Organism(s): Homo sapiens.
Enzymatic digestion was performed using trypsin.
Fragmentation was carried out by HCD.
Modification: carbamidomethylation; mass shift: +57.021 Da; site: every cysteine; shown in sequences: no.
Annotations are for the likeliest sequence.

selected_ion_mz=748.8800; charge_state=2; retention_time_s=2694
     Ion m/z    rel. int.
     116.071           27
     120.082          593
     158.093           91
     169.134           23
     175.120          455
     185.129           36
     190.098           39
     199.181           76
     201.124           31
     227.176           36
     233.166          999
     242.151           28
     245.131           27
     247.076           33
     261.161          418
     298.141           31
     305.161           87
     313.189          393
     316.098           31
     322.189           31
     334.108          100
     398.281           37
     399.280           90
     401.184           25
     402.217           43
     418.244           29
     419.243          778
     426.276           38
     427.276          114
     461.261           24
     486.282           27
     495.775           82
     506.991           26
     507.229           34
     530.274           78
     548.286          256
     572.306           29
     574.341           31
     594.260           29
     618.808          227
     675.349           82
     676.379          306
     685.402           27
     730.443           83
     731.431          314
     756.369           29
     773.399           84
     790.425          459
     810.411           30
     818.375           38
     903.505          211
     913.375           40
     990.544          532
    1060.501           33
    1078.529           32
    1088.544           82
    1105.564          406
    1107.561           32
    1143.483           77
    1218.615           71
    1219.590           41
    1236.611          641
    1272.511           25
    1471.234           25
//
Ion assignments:
y1 +R: 175.12
y2 +F: 322.19
y3 +P: 419.24
y4 +E: 548.29
y5 +K: 676.38
y6 +N: 790.43
y7 +L: 903.51
y8 +S: 990.54
y8++: 495.78
y9 +D: 1105.56
y10 +M: 1236.61
y10++: 618.81
y11++ +I: 675.35
b2 +FI: 261.16
b4 +MD: 507.23
b5 +S: 594.26
b9: 1078.53
y1-NH3: 158.09
y2-NH3: 305.16
y3-NH3: 402.22
y4-H2O: 530.27
y6-NH3: 773.40
y9-NH3: 1088.54
y10-NH3: 1219.59
a2: 233.17
int. SL: 201.12
int. IM: 245.13
int. MD: 247.08
int. MDS-H2O: 316.10
int. MDS: 334.11
Imm-F: 120.08
Top hit: FIMDSLNKEPFR (0.90)
Mods: none
Error: -2.6 ppm
Matched intensity: 79%
Backbone bonds with an ion: 11 of 11
Protein: Intraflagellar transport protein 81 homolog (IFT81, Q8WYA0)
Protein positions: 7-18
Protein's organism: Homo sapiens
Observed mass: 1495.745 Da
Order taken from the database: none